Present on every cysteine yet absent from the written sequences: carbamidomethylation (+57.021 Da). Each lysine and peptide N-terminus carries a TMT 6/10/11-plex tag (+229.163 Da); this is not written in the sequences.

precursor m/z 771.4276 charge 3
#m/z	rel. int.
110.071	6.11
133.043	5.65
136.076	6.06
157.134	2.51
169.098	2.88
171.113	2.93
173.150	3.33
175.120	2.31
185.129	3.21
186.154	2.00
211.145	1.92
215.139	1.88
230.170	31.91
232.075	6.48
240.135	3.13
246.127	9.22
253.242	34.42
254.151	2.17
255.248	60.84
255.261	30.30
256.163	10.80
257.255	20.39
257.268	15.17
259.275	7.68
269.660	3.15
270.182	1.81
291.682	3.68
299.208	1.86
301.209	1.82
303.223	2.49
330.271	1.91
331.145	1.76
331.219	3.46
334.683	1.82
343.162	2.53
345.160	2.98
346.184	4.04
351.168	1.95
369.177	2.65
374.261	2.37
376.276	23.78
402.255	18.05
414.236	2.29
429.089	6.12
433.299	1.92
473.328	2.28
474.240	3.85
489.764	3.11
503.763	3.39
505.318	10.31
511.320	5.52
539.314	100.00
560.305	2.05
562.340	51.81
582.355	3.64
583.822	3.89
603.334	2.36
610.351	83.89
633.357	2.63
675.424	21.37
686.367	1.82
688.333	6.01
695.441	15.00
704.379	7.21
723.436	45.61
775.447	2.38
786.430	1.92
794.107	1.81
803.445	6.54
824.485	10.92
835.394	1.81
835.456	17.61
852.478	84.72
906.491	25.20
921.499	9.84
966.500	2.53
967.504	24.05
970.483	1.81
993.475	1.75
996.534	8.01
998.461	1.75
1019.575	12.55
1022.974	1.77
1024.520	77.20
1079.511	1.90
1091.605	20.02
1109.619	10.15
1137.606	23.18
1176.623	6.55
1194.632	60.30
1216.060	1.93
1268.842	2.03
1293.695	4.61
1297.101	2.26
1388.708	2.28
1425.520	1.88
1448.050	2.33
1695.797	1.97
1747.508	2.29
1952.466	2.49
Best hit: TAHALEN[Deamidated]GLGVIACIGEK - 0.99
Molecular formula: C95[13C]8H172N24[15N]2O31S | Calculated mass: 2311.2612 Da | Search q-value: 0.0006 | From protein: Triosephosphate isomerase (A0A3Q2DJX4) | Location: 112-129 | Taxon: Cyprinodon variegatus | Stretches of unproven order: none
Ion assignments:
immonium H	110.071
immonium C(cam)	133.043
AL-CO internal	157.134
GL internal	171.113
AL internal	185.129
whole tag	230.170
AC internal	232.075
LGV internal	270.182
a1	303.223
CIG internal	331.145
b1	331.219
N[Deamidated]GLG internal	343.162
IAC internal	345.160
a2	374.261
y1	376.276
b2	402.255
b8-H2O^2	503.763
y2	505.318
a3	511.320
b3	539.314
b9-H2O^2	560.305
y3	562.340
a4	582.355
b4	610.351
y4	675.424
a5	695.441
b5	723.436
a6	824.485
y5	835.456
b6	852.478
y6	906.491
b7	967.504
a8	996.534
y7	1019.575
b8	1024.520
a9	1109.619
b9	1137.606
b10-H2O	1176.623
b10	1194.632
b11	1293.695

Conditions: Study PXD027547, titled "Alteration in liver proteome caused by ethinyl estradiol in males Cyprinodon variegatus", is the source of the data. Origin (species): Cyprinodon variegatus. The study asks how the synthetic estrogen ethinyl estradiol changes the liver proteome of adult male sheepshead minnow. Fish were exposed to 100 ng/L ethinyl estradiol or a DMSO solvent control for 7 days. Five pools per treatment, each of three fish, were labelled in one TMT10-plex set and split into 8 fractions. The sample: run type: fraction series; material: liver; sex: male; TMT mix: 5 ethinyl estradiol 100 ng/L pools and 5 solvent control (DMSO) pools; time: 7 days exposure. The digesting enzyme was trypsin. Recorded on LTQ Orbitrap Elite.